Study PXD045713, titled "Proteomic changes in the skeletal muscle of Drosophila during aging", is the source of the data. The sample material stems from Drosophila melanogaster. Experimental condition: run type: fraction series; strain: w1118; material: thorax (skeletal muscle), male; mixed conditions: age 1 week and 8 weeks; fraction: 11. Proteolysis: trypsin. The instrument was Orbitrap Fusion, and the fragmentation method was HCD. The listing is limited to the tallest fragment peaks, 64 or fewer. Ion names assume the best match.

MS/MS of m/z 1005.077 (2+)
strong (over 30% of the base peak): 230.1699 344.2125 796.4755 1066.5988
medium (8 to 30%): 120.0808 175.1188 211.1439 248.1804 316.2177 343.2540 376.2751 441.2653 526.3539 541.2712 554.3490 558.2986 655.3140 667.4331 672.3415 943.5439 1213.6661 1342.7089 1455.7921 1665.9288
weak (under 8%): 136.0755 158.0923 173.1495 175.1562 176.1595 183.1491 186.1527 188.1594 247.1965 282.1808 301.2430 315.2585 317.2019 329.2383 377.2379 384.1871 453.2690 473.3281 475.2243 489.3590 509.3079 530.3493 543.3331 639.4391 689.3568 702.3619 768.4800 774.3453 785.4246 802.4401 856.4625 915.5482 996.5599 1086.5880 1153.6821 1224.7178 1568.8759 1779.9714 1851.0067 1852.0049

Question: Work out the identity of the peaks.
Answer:
175.1188 → y1 +R
558.2986 → y6
672.3415 → y7 +N
785.4246 → y8 +I
856.4625 → y9 +A
1066.5988 → y11 +PL
1213.6661 → y12 +F
1342.7089 → y13 +E
1455.7921 → y14 +L
1568.8759 → y15 +L
1665.9288 → y16 +P
344.2125 → b1 +(+229.16)-N
441.2653 → b2 +P
554.3490 → b3 +L
667.4331 → b4 +L
796.4755 → b5 +E
943.5439 → b6 +F
1153.6821 → b8 +PL
1224.7178 → b9 +A
158.0923 → y1-NH3
541.2712 → y6-NH3
655.3140 → y7-NH3
316.2177 → a1
526.3539 → a3
639.4391 → a4
768.4800 → a5
915.5482 → a6
996.5599 → precursor-NH3 2+
183.1491 → internal PL-CO
211.1439 → internal PL
282.1808 → internal PLA
384.1871 → internal PSGAA
453.2690 → internal PLLE
509.3079 → internal PLAIN
120.0808 → Imm-F
230.1699 → tag ion

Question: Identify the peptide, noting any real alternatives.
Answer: (+229.16)-NPLLEFPLAINPSGAAR (99%)

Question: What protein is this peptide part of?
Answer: Histone-lysine N-methyltransferase trr (trr, Q8IRW8), residues 2212 to 2228.

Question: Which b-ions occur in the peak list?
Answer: b1, b2, b3, b4, b5, b6, b8 and b9.

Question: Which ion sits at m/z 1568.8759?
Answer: You are looking at y15 at m/z 1568.8759, which corresponds to the last 15 residues (LLEFPLAINPSGAAR), charge 1+.

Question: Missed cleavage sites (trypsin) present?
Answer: No missed cleavages.